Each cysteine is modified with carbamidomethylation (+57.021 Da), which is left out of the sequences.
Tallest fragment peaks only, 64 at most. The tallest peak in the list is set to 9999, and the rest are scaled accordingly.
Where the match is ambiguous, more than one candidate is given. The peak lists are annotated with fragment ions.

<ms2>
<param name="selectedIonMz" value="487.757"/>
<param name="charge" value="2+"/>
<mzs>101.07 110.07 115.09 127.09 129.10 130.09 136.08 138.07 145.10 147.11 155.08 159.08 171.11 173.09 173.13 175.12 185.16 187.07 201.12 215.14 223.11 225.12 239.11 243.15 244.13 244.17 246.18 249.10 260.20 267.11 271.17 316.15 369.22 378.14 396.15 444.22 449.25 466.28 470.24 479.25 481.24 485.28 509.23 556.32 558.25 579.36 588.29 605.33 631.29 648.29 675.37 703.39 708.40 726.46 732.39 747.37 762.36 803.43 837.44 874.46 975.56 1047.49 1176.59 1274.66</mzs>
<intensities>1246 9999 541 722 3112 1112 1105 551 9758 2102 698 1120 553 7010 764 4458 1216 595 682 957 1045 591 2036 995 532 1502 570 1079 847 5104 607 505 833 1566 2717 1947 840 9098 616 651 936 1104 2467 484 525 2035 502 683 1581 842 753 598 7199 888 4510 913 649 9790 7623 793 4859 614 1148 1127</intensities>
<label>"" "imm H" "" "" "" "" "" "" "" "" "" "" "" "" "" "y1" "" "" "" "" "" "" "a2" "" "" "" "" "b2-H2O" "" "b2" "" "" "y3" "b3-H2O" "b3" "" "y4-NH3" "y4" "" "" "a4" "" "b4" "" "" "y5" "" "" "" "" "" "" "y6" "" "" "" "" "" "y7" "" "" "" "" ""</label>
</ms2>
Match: HEEIPPPR - firm
PTMs: none; Molecular formula: C43H67N13O13; Monoisotopic mass: 973.4981 Da; Bond coverage: 6 of 7; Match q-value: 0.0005; Precursor neutral mass: 973.499 Da; Residues whose order the peaks leave open: none

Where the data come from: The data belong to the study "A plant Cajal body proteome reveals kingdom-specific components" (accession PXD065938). The material is from Nicotiana benthamiana. The study isolates plant Cajal bodies from Nicotiana benthamiana leaves by fluorescence-activated nuclei and particle sorting of coilin-GFP-labelled particles and profiles them by label-free proteomics against nuclear input and negative-control samples. TurboID proximity labelling with Cajal body proteins as baits, against free TurboID, complements the isolated proteome. The deposited runs are search-engine peak list partitions, each pooling spectra from all samples of one experiment. The sample: material: leaf nuclear fractions and isolated Cajal bodies; extract: fluorescence-activated sorted nuclei and particles, crosslink reversed; method: label-free, Orbitrap Exploris 480, top20 HCD; pooled peak list. Proteolysis: trypsin. Fragment m/z values are singly charged equivalents where a charge could be assigned, and as recorded otherwise.